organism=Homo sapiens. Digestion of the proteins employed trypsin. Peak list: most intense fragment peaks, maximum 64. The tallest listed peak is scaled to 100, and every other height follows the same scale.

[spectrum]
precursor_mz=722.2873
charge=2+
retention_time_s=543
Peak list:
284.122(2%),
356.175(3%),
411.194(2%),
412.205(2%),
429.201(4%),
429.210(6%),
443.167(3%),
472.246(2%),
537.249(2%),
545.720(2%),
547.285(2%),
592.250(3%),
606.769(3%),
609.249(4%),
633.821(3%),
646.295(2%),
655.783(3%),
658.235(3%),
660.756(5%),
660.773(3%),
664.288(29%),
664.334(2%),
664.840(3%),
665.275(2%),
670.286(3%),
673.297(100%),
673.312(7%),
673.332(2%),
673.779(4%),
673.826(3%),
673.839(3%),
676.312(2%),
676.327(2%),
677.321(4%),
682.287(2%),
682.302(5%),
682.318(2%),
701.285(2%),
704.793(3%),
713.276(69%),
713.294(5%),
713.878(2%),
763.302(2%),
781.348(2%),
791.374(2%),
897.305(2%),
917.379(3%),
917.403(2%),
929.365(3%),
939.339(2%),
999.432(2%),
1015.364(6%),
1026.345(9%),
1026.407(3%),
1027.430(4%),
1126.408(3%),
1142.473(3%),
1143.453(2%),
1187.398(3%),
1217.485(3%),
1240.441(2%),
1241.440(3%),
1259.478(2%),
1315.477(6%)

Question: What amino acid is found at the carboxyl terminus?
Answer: Lysine, i.e. K.

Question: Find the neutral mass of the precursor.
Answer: 1442.560 Da, calculated as (m/z − 1.00728) × 2.

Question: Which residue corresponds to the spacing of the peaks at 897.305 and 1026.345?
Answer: gap=129.040; residue=glutamate (E); residue mass=129.043

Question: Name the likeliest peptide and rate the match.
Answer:
1) KGAGDGS[+79.9663]DEEVDGK (99%)

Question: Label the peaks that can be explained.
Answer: 676.312 -> y6, 1015.364 -> y9, 1187.398 -> y11, 1315.477 -> y13, 658.235 -> y13++, 429.210 -> b5, 897.305 -> b9, 1026.345 -> b10, 1240.441 -> b12, 917.379 -> y9-H3PO4, 1241.440 -> y12-NH3, 1217.485 -> y13-H3PO4, 609.249 -> y13-H3PO4++, 411.194 -> b5-H2O, 670.286 -> b8-H3PO4, 1027.430 -> b11-H3PO4, 1142.473 -> b12-H3PO4, 673.297 -> precursor-H3PO4++, 713.276 -> precursor-H2O++

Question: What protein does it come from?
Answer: Myosin-9 (MYH9, P35579), residues 1937 to 1950.

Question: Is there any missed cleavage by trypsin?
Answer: 1, located after K1.

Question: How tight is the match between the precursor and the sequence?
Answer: Theoretical m/z = 722.2854, thus error = +2.6 ppm.

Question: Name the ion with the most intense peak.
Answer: That's precursor-H3PO4++ at m/z 673.297, in other words the whole peptide after loss of phosphoric acid.